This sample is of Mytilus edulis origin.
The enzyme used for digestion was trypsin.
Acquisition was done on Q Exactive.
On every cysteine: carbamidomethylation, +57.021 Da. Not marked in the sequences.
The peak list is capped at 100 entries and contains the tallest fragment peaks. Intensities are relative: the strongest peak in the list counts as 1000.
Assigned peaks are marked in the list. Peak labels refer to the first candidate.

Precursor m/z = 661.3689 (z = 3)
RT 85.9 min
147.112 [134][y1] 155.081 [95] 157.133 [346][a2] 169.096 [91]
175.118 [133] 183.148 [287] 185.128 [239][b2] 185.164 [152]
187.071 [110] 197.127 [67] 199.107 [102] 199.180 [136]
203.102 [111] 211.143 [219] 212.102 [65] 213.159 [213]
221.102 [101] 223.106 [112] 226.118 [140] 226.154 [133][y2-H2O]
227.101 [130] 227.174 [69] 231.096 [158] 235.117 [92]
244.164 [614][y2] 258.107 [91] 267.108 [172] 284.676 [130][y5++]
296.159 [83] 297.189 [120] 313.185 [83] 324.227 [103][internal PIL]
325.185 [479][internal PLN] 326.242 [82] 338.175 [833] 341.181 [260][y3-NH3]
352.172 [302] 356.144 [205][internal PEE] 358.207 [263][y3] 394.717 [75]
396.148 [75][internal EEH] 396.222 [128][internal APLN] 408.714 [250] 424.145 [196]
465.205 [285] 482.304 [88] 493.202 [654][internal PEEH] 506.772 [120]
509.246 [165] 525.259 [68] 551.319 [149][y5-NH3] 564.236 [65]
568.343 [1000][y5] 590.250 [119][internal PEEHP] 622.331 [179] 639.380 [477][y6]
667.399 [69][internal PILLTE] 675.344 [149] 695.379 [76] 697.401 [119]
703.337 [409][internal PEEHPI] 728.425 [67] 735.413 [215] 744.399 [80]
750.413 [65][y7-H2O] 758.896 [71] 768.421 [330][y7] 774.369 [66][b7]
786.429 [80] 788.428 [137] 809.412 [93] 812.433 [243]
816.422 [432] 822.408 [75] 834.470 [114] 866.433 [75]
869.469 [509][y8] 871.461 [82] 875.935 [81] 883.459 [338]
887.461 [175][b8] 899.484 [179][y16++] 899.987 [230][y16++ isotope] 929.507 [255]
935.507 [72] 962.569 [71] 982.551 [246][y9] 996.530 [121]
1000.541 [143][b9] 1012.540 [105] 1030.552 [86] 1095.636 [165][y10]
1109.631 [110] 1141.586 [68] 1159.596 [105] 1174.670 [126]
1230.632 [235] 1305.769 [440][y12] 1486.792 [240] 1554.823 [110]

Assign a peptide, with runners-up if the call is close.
{"IAPEEHPILLTEAPLNPK": "99%"}
Probably co-isolated: VNPGAVEAIAVHPTNPDKVLIGYNR (4+, m/z 661.86): 175.12 -> y1, 509.25 -> y4, 622.33 -> y5, 735.41 -> y6, 962.57 -> y8, 1486.79 -> y13